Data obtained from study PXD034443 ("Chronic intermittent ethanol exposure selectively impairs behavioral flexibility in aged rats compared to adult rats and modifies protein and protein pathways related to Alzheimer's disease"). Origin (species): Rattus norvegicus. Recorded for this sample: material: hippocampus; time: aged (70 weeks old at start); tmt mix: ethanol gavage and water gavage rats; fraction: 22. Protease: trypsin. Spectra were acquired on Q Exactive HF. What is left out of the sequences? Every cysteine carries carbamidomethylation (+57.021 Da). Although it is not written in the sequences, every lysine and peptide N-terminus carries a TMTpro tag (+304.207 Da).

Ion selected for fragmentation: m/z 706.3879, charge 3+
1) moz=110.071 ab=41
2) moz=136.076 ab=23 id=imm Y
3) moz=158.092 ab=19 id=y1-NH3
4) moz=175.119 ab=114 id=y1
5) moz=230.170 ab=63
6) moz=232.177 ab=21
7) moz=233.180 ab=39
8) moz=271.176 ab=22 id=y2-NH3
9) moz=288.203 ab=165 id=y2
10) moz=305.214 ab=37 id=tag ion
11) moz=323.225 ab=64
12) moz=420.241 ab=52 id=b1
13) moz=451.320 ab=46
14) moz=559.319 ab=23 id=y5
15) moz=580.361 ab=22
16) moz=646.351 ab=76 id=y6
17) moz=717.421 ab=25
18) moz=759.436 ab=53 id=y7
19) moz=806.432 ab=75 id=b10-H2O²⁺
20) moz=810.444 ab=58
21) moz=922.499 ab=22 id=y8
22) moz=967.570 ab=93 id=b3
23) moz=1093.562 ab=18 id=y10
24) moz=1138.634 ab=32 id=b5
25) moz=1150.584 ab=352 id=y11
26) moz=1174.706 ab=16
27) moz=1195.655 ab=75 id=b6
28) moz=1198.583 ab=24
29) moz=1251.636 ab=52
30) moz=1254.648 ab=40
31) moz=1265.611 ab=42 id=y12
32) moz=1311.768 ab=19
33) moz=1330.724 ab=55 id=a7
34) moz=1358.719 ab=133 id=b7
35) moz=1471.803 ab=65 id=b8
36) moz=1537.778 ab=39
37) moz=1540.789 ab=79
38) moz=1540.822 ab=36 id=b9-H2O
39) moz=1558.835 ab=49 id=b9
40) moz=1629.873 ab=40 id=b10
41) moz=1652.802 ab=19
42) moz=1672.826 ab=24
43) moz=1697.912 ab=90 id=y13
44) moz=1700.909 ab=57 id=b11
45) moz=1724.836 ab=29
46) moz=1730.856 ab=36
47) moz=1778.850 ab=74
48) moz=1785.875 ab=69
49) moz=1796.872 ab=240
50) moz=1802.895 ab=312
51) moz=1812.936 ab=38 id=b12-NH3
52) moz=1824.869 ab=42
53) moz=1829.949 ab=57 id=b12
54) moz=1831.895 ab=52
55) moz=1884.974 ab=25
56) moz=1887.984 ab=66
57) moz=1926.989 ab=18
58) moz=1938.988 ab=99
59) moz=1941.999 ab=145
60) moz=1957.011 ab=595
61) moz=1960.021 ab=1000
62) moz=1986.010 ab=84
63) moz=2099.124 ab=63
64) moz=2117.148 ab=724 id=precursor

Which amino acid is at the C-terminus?
Arginine, written R.

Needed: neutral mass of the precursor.
Applying (m/z − 1.00728) × 3 yields 2116.142 Da.

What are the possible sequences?
DKDGNGYISAAELR, 99%

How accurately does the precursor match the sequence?
m/z (calc) = 706.3876; error = +0.4 ppm.

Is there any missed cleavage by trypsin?
1, namely after K2.